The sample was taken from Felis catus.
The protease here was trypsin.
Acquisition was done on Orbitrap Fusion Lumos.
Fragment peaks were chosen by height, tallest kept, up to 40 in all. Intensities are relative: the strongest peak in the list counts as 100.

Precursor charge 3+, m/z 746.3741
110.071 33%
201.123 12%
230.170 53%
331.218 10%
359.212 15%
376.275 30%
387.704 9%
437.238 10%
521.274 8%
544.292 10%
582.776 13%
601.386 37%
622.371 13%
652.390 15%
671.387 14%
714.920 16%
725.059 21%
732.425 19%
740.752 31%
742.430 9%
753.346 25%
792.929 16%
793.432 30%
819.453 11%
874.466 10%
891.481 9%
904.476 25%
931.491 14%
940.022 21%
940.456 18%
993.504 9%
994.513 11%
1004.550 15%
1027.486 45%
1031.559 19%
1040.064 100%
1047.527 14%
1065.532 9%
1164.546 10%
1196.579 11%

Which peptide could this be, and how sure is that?
[TMT6plex]-EANFTVSSMHGDMPQK[TMT6plex] [99%]

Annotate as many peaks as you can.
- intact tag, 230.17
- y(3), 601.39
- imm H, 110.07
- y(1), 376.28
- y(6), 904.48
- b(12)^2+, 753.35
- y(4), 732.43
- b(1), 359.21
- b(8)-H2O, 1047.53
- b(9), 1196.58
- b(3), 544.29
- a(1), 331.22
- b(6), 891.48
- b(8), 1065.53
- y(7)^2+, 521.27
Likely also present: [TMT6plex]-ELQAAGK[TMT6plex]SPEDFEK[TMT6plex]/3 at m/z 746.09, with y(3) 652.39, b(4) 671.39, b(5) 742.43, y(6) 993.50